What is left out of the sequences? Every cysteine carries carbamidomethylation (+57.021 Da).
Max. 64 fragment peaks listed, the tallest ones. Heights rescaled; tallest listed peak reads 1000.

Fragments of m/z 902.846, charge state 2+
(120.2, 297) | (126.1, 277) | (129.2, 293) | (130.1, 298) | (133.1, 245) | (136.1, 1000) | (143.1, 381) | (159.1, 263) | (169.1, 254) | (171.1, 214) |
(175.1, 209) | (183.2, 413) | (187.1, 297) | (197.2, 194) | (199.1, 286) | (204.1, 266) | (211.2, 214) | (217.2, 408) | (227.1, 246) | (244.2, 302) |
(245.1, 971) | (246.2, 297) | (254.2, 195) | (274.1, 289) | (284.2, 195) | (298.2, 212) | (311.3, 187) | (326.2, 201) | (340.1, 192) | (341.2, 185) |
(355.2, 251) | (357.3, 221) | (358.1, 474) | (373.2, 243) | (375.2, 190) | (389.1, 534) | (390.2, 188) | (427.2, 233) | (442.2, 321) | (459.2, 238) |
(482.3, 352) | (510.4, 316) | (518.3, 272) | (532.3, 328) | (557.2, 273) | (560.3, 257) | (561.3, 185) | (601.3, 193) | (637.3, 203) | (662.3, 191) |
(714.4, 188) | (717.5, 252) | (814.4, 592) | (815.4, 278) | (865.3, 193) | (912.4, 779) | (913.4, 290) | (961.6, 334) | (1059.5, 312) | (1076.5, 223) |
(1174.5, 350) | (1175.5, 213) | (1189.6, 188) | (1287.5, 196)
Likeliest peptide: DELCLDFPCDS[Phospho]PEK 0.99
Modified residues: phosphorylation on S11
Calculated monoisotopic mass: 1803.6733 Da
Explained intensity: 43%
Source protein: Syntabulin (SYBU, Q9NX95)
Labelled peaks: 373.2 [y3 +PEK]; 912.4 [y7]; 1059.5 [y8 +F]; 1174.5 [y9 +D]; 1287.5 [y10 +L]; 245.1 [b2 +DE]; 358.1 [b3 +L]; 518.3 [b4 +C]; 129.2 [y1-18]; 130.1 [y1-17]; 442.2 [y4-98]; 557.2 [y5-98]; 637.3 [y5-18]; 717.5 [y6-98]; 814.4 [y7-98]; 961.6 [y8-98]; 1076.5 [y9-98]; 1189.6 [y10-98]; 227.1 [b2-18]; 340.1 [b3-18]; 217.2 [a2]; 120.2 [imm(F)]; 913.4 [y7 isotope]; 1175.5 [y9 isotope]

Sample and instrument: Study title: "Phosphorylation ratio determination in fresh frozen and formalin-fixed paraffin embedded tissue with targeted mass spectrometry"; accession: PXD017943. This sample is of Homo sapiens origin. The sample: material: fresh frozen brain tissue; clinical group: normal brain. Tandem mass spectra were obtained on Orbitrap Fusion Lumos. Fragment masses are of low resolution, good to about 0.5 m/z.